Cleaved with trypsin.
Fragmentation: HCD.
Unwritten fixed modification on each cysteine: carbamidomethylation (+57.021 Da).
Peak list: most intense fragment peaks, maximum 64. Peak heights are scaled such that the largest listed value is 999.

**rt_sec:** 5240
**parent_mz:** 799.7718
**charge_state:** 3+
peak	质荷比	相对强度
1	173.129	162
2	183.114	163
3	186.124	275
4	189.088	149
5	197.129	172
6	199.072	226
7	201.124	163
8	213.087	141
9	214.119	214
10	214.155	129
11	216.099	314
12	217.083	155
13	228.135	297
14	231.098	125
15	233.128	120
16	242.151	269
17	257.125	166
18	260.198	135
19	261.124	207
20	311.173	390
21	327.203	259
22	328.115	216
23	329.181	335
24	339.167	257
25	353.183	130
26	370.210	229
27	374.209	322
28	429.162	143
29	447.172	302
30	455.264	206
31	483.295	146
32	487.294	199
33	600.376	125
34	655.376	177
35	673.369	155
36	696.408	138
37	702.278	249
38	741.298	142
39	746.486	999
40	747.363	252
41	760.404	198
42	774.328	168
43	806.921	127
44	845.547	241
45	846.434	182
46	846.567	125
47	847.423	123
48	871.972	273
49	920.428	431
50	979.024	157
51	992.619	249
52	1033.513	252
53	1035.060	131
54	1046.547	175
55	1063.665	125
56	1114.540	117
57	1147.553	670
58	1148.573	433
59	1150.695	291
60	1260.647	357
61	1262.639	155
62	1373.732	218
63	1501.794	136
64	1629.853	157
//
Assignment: LSQINVLQQLINICSHEFLK
Certainty: 99%
Modifications: only the fixed ones; Elemental formula: C107H177N29O31S; Calculated monoisotopic mass: 2396.2886 Da; Error: +2.1 ppm; Bonds covered: 13 of 19; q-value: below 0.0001; Measured neutral mass: 2396.294 Da
Identified fragments:
  173.129 a2
  183.114 b2-H2O
  201.124 b2
  260.198 y2
  311.173 b3-H2O
  327.203 internal INV
  329.181 b3
  370.210 internal LQQ
  455.264 internal QINV
  483.295 internal LQQL
  655.376 b6
  673.369 y5
  760.404 y6
  806.921 y13-NH3²⁺
  871.972 y14²⁺
  920.428 y7
  1033.513 y8
  1035.060 y17²⁺
  1147.553 y9
  1260.647 y10
  1373.732 y11
  1501.794 y12
  1629.853 y13